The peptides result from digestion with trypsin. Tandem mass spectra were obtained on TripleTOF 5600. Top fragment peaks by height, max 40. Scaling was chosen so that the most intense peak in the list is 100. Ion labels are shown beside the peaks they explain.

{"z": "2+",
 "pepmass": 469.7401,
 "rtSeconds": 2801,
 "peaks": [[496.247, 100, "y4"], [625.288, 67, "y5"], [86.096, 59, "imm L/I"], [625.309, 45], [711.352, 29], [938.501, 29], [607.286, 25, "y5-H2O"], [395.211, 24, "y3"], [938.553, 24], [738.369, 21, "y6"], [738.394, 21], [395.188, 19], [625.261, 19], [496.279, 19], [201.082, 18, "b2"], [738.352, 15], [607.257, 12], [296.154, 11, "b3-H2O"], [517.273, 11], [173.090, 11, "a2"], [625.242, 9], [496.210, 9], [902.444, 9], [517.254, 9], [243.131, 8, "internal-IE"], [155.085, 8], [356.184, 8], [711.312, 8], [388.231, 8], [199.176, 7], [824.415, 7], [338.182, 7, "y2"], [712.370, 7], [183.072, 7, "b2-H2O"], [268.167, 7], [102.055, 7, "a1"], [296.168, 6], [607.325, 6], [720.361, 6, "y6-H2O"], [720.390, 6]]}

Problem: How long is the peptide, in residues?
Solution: Peptide length = 8 residues.

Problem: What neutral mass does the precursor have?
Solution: From (m/z − 1.00728) × 2 we get 937.466 Da.

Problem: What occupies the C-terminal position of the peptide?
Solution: R, arginine.

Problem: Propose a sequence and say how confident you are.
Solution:
- EAIETGYR (prob. 99%)

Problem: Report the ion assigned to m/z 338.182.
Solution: The ion y2 gives the peak at m/z 338.182; it corresponds to the last 2 residues (YR), charge 1+.